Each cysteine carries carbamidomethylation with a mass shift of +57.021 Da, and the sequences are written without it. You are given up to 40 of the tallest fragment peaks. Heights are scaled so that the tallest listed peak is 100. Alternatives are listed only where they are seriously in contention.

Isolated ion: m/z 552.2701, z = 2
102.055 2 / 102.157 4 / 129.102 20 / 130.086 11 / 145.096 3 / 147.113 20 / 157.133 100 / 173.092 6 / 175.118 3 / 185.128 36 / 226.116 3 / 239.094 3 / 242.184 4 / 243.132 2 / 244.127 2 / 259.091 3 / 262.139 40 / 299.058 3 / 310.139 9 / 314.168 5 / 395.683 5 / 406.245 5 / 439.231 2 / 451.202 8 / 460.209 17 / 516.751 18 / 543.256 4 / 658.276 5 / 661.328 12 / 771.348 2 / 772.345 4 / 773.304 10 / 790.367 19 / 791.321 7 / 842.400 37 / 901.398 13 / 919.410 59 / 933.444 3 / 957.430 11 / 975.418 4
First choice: AIEEGRADDK (0.99)
Mods: none; Precursor mass error: +0.2 ppm; Share of listed intensity explained: 84%; Backbone bonds with an ion: 6 of 9; Protein match: Glycine cleavage system P protein (AXG93_1062s1130, A0A176W5Y8); Taxon: Marchantia polymorpha; Observed mass: 1102.526 Da
Fragment ions: 157.133 [a2+]; 919.410 [y8+]; 262.139 [y2+]; 842.400 [b8+]; 185.128 [b2+]; 147.113 [y1+]; 129.102 [y1-H2O+]; 790.367 [y7+]; 516.751 [y9++]; 460.209 [y8++]; 901.398 [y8-H2O+]; 661.328 [y6+]; 130.086 [y1-NH3+]; 957.430 [b9+]; 451.202 [y8-H2O++]; 314.168 [b3+]; 395.683 [y7++]; 259.091 [EE internal]; 243.132 [IE internal]; 244.127 [y2-H2O+]; 102.055 [imm E]

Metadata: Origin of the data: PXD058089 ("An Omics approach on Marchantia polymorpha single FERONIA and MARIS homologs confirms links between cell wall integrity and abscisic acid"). The sample was prepared from Marchantia polymorpha. Experimental condition: run type: fraction series; material: thallus with rhizoids; pooled conditions: Tak-1, Tak-2, Mpfer-1, Mpmri-1; extract: strong cation exchange fractionation; fraction: SCX fraction 5. Peptides were produced with trypsin as the protease. Fragmentation by HCD; spectra measured on Q Exactive Plus.